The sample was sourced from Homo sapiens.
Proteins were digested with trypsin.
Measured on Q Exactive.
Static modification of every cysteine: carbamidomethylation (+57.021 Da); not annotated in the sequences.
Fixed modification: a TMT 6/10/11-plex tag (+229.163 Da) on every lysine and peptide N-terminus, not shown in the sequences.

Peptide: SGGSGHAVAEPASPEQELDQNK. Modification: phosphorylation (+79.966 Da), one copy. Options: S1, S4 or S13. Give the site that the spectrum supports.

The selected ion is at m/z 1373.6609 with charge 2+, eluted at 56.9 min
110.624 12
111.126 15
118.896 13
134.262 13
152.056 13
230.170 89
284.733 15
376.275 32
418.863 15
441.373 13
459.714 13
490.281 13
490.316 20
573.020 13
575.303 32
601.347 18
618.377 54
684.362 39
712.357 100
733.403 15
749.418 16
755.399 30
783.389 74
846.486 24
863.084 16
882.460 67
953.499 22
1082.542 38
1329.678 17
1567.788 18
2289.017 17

Compatible with b(6)+ at 712.357, b(7)+ at 783.389 and b(8)+ at 882.460: S13. Not compatible: S4. Ion(s) b(6)+ at 712.357, b(7)+ at 783.389 and b(8)+ at 882.460: match for S13, no match for S1. The location is S13: SGGSGHAVAEPAS(ph)PEQELDQNK.

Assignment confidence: 99%
Fragment ions:
mz,ion
376.275,y(1)+
490.316,y(2)+
618.377,y(3)+
733.403,y(4)+
846.486,y(5)+
1329.678,y(9)+
575.303,b(5)+
712.357,b(6)+
783.389,b(7)+
882.460,b(8)+
953.499,b(9)+
1082.542,b(10)+
601.347,y(3)-NH3+
684.362,a(6)+
755.399,a(7)+
230.170,whole tag